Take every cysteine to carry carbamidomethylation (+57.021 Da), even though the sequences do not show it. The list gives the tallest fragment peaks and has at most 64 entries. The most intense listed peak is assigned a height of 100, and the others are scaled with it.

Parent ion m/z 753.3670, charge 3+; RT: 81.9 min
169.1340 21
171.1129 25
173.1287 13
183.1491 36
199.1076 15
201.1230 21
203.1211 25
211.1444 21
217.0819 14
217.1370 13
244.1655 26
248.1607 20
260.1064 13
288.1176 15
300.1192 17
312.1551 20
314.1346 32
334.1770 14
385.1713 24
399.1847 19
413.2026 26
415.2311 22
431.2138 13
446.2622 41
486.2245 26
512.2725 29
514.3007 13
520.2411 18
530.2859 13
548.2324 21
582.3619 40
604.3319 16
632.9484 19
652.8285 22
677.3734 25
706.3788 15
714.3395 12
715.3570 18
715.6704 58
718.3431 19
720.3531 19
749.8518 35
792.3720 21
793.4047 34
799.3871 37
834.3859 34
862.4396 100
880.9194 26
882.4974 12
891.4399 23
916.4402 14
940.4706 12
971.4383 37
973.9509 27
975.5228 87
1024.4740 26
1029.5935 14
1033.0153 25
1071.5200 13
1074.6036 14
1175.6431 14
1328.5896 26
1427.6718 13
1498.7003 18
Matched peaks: 248.16 -> y(2), 446.26 -> y(4), 604.33 -> y(6), 834.39 -> y(8), 971.44 -> y(9), 486.22 -> y(9)(2+), 1328.59 -> y(12), 1427.67 -> y(13), 714.34 -> y(13)(2+), 1498.70 -> y(14), 749.85 -> y(14)(2+), 799.39 -> y(15)(2+), 880.92 -> y(16)(2+), 916.44 -> y(17)(2+), 973.95 -> y(18)(2+), 1024.47 -> y(19)(2+), 715.67 -> y(20)(3+), 211.14 -> b(2), 530.29 -> y(5)-NH3, 183.15 -> a(2), 288.12 -> int TDA, 314.13 -> int PTD, 334.18 -> int AYV, 385.17 -> int PTDA, 548.23 -> int PTDAY
Top hit: LPTDAYVAVEEVHDDGTPTTK [99%]
Molecular formula: C98H152N24O37
Monoisotopic mass: 2257.0750 Da
Mass error: +1.8 ppm
Share of listed intensity explained: 41%
Backbone bonds with an ion: 14 of 20
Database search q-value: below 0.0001
Neutral mass: 2257.079 Da
Residues whose order the peaks leave open: E10-V12, G16-T17, P18-T19, T20-K21

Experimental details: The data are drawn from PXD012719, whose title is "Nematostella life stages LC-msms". Sample origin: Nematostella vectensis. The proteins were cleaved with trypsin. Recorded with HCD fragmentation (instrument: Q Exactive).